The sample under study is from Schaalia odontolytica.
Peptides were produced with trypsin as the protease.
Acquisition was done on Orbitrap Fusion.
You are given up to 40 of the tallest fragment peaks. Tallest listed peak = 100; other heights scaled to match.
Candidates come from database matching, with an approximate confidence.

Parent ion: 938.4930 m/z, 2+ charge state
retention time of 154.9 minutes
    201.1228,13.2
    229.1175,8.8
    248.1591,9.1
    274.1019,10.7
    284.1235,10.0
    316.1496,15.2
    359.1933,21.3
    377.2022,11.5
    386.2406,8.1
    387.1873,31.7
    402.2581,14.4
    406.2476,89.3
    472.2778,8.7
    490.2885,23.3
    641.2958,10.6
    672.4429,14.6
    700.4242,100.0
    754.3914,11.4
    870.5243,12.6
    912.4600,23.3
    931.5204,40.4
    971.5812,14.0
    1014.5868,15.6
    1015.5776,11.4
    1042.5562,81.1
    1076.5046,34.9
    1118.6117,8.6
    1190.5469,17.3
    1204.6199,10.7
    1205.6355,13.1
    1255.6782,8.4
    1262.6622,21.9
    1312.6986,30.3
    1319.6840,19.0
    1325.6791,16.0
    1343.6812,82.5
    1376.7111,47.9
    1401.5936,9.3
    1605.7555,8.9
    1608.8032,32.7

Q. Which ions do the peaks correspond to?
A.
| m/z | ion |
|---|---|
| 248.1591 | y2 +TK |
| 377.2022 | y3 +E |
| 490.2885 | y4 +I |
| 700.4242 | y6 +PI |
| 870.5243 | y8 +GL |
| 971.5812 | y9 +T |
| 1118.6117 | y10 +M(ox) |
| 1205.6355 | y11 +S |
| 1262.6622 | y12 +G |
| 1319.6840 | y13 +G |
| 1376.7111 | y14 +G |
| 201.1228 | b2 +LS |
| 316.1496 | b3 +D |
| 387.1873 | b4 +A |
| 359.1933 | y3-H2O |
| 472.2778 | y4-H2O |
| 1255.6782 | y13-CH4SO |
| 274.1019 | int. SDA |

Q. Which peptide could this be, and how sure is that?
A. LSDALGGGSM(ox)TGLPIIETK (very strong)

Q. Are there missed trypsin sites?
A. No missed cleavages.

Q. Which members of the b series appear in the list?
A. b2, b3 and b4.